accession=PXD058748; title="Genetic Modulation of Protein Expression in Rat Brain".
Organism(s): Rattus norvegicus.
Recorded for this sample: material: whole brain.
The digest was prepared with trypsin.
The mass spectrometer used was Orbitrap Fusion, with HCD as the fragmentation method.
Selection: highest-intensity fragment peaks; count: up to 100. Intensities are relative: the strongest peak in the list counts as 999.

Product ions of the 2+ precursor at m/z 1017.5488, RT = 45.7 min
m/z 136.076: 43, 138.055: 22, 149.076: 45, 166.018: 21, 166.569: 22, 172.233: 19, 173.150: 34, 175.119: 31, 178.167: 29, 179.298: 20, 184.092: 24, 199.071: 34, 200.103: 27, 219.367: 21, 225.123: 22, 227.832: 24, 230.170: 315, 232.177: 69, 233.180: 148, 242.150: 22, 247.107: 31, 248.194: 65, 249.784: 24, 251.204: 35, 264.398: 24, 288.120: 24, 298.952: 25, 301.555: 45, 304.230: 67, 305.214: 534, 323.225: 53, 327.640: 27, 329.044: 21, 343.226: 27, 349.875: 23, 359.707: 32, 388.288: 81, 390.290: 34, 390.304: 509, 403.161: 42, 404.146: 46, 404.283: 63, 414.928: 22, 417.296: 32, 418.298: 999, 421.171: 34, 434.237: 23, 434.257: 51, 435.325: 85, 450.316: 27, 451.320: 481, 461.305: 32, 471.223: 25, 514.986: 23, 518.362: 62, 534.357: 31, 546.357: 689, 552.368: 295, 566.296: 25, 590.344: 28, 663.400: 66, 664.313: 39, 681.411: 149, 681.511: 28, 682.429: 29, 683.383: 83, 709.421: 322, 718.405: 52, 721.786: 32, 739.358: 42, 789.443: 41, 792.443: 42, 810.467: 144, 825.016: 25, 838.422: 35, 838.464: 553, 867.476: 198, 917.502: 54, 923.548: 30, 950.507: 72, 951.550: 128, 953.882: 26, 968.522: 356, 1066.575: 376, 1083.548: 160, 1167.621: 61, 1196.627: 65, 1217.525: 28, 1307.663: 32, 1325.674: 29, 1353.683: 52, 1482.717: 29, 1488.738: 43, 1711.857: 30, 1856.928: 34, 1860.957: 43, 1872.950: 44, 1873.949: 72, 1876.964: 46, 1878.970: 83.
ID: (+304.21)-LQYEIDTGEETK(+304.21) (99%)
Mods: a TMTpro tag on the N-terminus and a TMTpro tag on K12
Formula: C77[13C]14H146N16[15N]4O31
Monoisotopic mass: 2033.0814 Da
Share of listed intensity explained: 70%
Cleavages seen: 10 of 11
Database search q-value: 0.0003
Source protein: Heat shock 70 kDa protein 14 (Hspa14, Q6AYB4)
Measured neutral mass: 2033.083 Da
Ion assignments: 136.076 Imm-Y; 288.120 int(TGE); 305.214 whole tag; 390.304 a1; 403.161 int(QYE-H2O); 418.298 b1; 421.171 int(QYE); 451.320 y1; 518.362 a2; 534.357 y2-H2O; 546.357 b2; 552.368 y2; 663.400 y3-H2O; 681.411 y3; 709.421 b3; 792.443 y4-H2O; 810.467 a4; 838.464 b4; 867.476 y5; 923.548 a5; 950.507 y6-H2O; 951.550 b5; 968.522 y6; 1066.575 b6; 1083.548 y7; 1167.621 b7; 1196.627 y8; 1307.663 y9-H2O; 1325.674 y9; 1353.683 b9; 1482.717 b10; 1488.738 y10